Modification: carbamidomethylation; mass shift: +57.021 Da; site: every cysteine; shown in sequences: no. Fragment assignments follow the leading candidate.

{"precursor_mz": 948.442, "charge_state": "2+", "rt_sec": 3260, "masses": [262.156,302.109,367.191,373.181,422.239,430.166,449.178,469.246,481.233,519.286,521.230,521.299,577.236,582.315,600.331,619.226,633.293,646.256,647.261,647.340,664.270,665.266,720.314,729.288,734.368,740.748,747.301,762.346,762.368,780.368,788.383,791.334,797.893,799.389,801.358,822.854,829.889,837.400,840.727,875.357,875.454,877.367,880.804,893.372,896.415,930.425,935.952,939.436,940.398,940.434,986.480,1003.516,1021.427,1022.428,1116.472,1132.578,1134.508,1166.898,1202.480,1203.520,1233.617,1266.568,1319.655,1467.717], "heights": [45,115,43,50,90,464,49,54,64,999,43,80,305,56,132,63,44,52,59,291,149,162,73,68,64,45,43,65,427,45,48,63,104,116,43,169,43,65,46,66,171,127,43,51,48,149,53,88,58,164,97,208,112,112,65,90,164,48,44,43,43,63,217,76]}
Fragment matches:
519.286 y4
430.166 b3
762.368 y6
577.236 b4
647.340 y5
1319.655 y11
1003.516 y8
875.454 y7
1134.508 b9
664.270 b5
302.109 b2
1021.427 b8
1022.428 b8 isotope
797.893 y13++
986.480 y8-NH3
422.239 y3
939.436 precursor-H2O++
875.357 b7-H2O
646.256 b5-H2O
893.372 b7
373.181 internal QPF
747.301 b6-H2O
Possible sequences:
* DWQFSTQQIDQPFQK (prob. 0.99)
Observed mass: 1894.869 Da | Residues whose order the peaks leave open: D1-W2, T6-Q7, F13-K15

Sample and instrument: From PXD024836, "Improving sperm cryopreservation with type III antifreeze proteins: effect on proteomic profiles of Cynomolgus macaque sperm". Experimental condition: organism: Macaca fascicularis; material: sperm. Proteins were digested with trypsin. These spectra were measured on timsTOF Pro.